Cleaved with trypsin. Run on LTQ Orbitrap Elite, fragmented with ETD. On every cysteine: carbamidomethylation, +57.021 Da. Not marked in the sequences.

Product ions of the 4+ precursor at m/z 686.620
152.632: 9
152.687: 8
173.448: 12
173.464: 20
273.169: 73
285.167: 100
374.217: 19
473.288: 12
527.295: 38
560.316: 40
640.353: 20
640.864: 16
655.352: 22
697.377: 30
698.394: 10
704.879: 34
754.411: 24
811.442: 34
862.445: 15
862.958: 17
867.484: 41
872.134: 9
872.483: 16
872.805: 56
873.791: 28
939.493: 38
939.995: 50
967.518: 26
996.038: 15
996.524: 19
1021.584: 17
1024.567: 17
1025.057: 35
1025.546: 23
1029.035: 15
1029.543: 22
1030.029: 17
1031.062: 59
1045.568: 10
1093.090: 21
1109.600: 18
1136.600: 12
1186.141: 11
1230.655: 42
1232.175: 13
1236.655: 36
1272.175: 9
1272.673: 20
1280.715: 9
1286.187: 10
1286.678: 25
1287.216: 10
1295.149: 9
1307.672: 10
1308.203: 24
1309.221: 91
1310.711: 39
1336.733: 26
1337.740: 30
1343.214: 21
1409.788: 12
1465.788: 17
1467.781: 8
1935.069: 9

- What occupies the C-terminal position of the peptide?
  Lysine, i.e. K.

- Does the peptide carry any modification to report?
  Yes, as follows: cyclisation to pyroglutamate on the N-terminus.

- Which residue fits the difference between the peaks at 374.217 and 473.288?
  The match is valine (V): gap 99.071, residue mass 99.068.

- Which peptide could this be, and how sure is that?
  (-17.03)-QRELQVGIPVTDEAGQRLGHSVTAAK
Probability correct: 99%

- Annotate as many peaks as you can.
  273.169: z3 +AAK
374.217: z4 +T
473.288: z5 +V
560.316: z6 +S
697.377: z7 +H
867.484: z9 +LG
640.353: z13^2
704.879: z14^2 +E
862.445: z17^2 +VTD
967.518: z19^2 +IP
1045.568: z21^2 +VG
1109.600: z22^2 +Q
1230.655: z24^2 +EL
872.805: z25^3 +R
285.167: c2 +(-17.03)-QR
527.295: c4 +EL
655.352: c5 +Q
754.411: c6 +V
811.442: c7 +G
1021.584: c9 +IP
1336.733: c12 +VTD
1465.788: c13 +E
939.493: c17^2
996.038: c18^2 +L
1024.567: c19^2 +G
1093.090: c20^2 +H
1136.600: c21^2 +S
1186.141: c22^2 +V
1236.655: c23^2 +T
1272.175: c24^2 +A
1307.672: c25^2 +A
872.134: c25^3
1280.715: z13+H
939.995: c17^2 13C
1272.673: c24^2 13C
1337.740: c12 13C

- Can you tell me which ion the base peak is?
  That peak, m/z 285.167, is c2: the first 2 residues (QR), charge 1+.

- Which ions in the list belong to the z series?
  z3, z4, z5, z6, z7, z9, z13, z14, z17, z19, z21, z22, z24 and z25.

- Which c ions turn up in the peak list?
  c2, c4, c5, c6, c7, c9, c12, c13, c17, c18, c19, c20, c21, c22, c23, c24 and c25.

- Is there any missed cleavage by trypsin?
  Total missed: 2 (after R2 and R17).